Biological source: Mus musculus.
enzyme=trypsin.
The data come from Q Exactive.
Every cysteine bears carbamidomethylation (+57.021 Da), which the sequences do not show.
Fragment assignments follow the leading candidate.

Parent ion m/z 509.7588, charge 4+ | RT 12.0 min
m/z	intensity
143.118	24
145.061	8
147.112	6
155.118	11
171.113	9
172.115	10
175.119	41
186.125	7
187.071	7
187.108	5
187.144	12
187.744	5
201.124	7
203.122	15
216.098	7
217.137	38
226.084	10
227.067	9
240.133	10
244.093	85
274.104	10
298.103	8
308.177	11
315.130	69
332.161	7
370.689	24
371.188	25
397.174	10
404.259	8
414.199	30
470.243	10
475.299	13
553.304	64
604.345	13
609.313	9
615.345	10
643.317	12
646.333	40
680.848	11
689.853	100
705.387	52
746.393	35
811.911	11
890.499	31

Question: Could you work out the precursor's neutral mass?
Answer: 2035.006 Da, which is the difference m/z − 1.00728 multiplied by 4.

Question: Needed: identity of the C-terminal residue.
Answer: Arginine, R.

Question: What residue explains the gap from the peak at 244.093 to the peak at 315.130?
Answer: The gap equals 71.037 and corresponds to alanine (A), which has a residue mass of 71.037.

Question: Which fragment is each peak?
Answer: y1 +R at 175.119, y3 +TK at 404.259, y4 +A at 475.299, y5 +E at 604.345, y6 +T at 705.387, y8 +GK at 890.499, y11 2+ +SGA at 553.304, y13 2+ +GE at 646.333, y14 2+ +S at 689.853, y15 2+ +I at 746.393, y16 2+ +M at 811.911, b2 +DQ at 244.093, b3 +A at 315.130, b4 +V at 414.199, y12-NH3 2+ at 609.313, y14-H2O 2+ at 680.848, b2-H2O at 226.084, b2-NH3 at 227.067, b3-NH3 at 298.103, b4-NH3 at 397.174, a2 at 216.098, internal-AV-CO at 143.118, internal-SG at 145.061, internal-AV at 171.113, internal-GK at 186.125, internal-GE at 187.071, internal-IS at 201.124, internal-SGE at 274.104

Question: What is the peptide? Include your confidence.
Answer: {"DQAVMISGESGAGKTEATKR": "99%"}

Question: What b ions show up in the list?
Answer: b2, b3 and b4.